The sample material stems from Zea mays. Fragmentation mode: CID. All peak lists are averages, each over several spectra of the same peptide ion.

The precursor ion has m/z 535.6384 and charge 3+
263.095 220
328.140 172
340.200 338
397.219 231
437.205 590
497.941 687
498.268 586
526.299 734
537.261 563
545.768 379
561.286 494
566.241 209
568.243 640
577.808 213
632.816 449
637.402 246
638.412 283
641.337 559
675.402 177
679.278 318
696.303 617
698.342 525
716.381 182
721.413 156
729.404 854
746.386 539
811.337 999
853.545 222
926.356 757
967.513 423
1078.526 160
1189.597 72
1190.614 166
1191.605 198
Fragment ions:
497.941 y_14^3
498.268 y_14^3 13C
632.816 y_12-17^2
641.337 y_12^2
721.413 b_7-18
729.404 y_7
967.513 y_9
ID: IPLQSVTHPETVVGK (0.90)
Mods: none
Calculated monoisotopic mass: 1603.8934 Da
Intensity explained: 27%
Backbone bonds with an ion: 4 of 14